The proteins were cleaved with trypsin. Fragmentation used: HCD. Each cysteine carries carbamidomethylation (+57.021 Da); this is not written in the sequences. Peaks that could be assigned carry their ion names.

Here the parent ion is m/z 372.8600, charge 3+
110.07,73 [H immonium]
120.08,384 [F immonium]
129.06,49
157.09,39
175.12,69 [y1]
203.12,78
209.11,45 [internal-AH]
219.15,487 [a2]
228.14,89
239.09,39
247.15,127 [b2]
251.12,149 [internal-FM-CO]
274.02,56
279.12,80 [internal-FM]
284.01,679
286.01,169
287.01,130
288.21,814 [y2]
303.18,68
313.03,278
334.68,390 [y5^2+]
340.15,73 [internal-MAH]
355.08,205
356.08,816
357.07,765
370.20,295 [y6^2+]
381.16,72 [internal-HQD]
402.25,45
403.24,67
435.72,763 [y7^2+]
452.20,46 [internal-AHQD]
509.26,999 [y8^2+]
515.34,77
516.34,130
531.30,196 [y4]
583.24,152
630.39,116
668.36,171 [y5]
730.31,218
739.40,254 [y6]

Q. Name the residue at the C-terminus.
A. Arginine (R)

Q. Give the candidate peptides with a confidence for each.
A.
- VFMAHQDLR	firm

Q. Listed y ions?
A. y1, y2, y4, y5, y6, y7 and y8.

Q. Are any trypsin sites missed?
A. There are none.

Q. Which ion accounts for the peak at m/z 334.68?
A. The identity of the m/z 334.68 peak is y5^2+: the last 5 residues (HQDLR), charge 2+.